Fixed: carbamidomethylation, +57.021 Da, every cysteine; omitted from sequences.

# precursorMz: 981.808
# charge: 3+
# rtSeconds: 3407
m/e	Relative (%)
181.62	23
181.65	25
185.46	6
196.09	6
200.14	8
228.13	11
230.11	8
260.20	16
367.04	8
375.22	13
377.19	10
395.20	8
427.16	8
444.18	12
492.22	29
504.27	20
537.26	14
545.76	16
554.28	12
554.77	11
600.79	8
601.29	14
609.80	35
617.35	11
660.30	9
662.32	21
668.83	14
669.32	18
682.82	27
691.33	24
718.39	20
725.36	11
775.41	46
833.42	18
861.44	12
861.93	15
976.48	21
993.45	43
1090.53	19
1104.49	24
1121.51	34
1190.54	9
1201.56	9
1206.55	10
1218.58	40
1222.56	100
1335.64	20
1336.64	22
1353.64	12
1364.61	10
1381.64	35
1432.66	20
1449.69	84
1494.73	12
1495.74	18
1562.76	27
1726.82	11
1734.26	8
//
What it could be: {"GYRN[Deamidated]GLLSNNQYINLTQCDTLEDLK": "high, 98%"}
Monoisotopic mass: 2942.4080 Da | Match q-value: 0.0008 | Species: Saccharomyces cerevisiae | Neutral mass: 2942.402 Da
Fragment matches:
200.14 → int. IN-CO
228.13 → int. IN
230.11 → int. TQ
260.20 → y2
375.22 → y3
377.19 → b3
444.18 → int. SNNQ
492.22 → b4
504.27 → y4
537.26 → b10-NH3++
545.76 → b10++
600.79 → b11-H2O++
601.29 → b11-NH3++
609.80 → b11++
617.35 → y5
662.32 → b6
682.82 → b12-NH3++
691.33 → b12++
718.39 → y6
725.36 → y12++
775.41 → b7
833.42 → y7
861.44 → b15++
976.48 → b9
993.45 → y8
1090.53 → b10
1104.49 → y9-NH3
1121.51 → y9
1201.56 → b11-NH3
1218.58 → b11
1222.56 → y10
1335.64 → y11
1336.64 → y11 isotope
1353.64 → y23-NH3++
1364.61 → b12-NH3
1381.64 → b12
1432.66 → y12-NH3
1449.69 → y12
1494.73 → b13
1495.74 → b13 isotope
1562.76 → y13

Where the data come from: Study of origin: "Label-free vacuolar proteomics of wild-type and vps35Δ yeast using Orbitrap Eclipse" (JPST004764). Species sampled: Saccharomyces cerevisiae. Vacuole isolation from stationary-phase cells; digestion with the Preomics iST kit; label-free DDA on an Orbitrap Eclipse with FAIMS (-45/-65 V); Proteome Discoverer search against UniProt yeast, 1% FDR. For digestion, trypsin was used. Instrument: Orbitrap Eclipse, HCD.